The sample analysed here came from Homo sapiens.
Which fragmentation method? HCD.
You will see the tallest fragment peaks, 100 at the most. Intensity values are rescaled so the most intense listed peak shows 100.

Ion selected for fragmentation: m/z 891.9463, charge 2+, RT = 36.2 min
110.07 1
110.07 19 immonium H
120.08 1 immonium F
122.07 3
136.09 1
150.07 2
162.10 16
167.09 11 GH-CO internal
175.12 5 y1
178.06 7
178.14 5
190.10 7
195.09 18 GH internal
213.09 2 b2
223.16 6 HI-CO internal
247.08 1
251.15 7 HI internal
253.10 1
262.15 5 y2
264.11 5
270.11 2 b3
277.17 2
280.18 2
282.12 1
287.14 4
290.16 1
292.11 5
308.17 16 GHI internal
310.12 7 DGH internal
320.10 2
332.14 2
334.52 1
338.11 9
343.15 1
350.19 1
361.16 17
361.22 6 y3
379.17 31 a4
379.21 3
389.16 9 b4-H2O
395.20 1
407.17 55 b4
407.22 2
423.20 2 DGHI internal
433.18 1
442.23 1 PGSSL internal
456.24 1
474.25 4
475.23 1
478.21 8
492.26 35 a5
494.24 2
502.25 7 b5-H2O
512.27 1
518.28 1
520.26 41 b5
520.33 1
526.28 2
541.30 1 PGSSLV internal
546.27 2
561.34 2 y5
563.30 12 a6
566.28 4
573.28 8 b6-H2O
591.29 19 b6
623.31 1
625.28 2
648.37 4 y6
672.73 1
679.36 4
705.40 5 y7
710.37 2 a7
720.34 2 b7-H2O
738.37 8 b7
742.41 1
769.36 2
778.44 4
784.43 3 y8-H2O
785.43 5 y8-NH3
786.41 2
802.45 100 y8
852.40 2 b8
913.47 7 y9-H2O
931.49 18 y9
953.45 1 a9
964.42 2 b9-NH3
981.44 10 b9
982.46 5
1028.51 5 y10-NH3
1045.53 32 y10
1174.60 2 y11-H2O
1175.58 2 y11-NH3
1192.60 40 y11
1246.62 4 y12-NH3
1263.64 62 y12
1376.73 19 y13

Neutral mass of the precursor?
1781.878 Da, from (m/z − 1.00728) × 2.

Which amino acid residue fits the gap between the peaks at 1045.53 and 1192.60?
The observed gap, 147.07, agrees with the residue mass of phenylalanine (F), 147.07.

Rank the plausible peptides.
PDGHIAFNEPGSSLVSR (almost certain)

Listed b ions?
b2, b3, b4, b5, b6, b7, b8 and b9.

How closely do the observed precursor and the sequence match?
The calculated m/z is 891.9421, so the error is +4.7 ppm.